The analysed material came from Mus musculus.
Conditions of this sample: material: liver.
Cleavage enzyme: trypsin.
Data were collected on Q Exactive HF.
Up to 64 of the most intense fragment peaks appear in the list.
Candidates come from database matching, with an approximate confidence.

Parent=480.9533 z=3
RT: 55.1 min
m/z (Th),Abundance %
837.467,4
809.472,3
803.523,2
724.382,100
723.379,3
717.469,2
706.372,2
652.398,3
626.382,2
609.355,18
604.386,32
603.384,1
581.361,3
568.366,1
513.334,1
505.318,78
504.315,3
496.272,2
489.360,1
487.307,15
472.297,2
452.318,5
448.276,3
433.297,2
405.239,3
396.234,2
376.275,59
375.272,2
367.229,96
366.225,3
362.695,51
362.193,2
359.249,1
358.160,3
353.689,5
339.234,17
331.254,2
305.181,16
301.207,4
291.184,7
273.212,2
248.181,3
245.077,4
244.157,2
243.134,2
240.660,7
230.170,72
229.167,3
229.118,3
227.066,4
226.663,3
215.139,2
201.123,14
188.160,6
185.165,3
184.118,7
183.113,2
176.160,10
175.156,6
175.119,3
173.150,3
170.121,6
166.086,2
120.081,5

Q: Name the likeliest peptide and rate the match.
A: [+229.1629]-HLEDIVEK[+229.1629], 0.99

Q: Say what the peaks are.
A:
b1++: 184.118
internal DI-CO: 201.123
internal LE-CO: 215.139
internal ED-H2O: 227.066
internal DI: 229.118
whole tag: 230.170
b2++: 240.660
internal LE: 243.134
y2-H2O++: 244.157
internal ED: 245.077
b3++: 305.181
a1: 339.234
b4-H2O++: 353.689
internal LED: 358.160
y1-NH3: 359.249
b4++: 362.695
b1: 367.229
y1: 376.275
a2: 452.318
y2-H2O: 487.307
y2: 505.318
a3: 581.361
y3: 604.386
b3: 609.355
b4-H2O: 706.372
y4: 717.469
b4: 724.382
a5: 809.472
b5: 837.467

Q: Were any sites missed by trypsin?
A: None were missed.